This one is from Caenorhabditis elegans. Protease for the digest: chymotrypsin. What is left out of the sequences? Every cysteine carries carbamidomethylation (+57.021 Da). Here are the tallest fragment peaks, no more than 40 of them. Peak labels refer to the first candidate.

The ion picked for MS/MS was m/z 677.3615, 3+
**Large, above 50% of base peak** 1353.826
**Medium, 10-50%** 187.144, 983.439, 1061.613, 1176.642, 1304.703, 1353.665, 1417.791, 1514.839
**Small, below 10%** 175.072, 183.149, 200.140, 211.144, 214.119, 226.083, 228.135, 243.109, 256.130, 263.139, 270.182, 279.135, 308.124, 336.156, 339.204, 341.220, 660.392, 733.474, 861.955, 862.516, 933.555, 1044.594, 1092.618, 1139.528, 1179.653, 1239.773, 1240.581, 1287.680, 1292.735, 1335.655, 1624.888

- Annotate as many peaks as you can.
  {"733.474": "y6", "862.516": "y7 +E", "933.555": "y8 +A", "1061.613": "y9 +Q", "1176.642": "y10 +D", "1304.703": "y11 +Q", "1417.791": "y12 +L", "1514.839": "y13 +P", "175.072": "b2 +SS", "1044.594": "y9-NH3", "1287.680": "y11-NH3", "1624.888": "y14-H2O", "256.130": "b3-H2O", "339.204": "int(QPL)"}

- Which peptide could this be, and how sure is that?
  SSVNQPLQDQAEIRKIGF
Confidence: confident, 99%

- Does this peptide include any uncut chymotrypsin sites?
  The enzyme failed to cut after L7, giving a count of 1.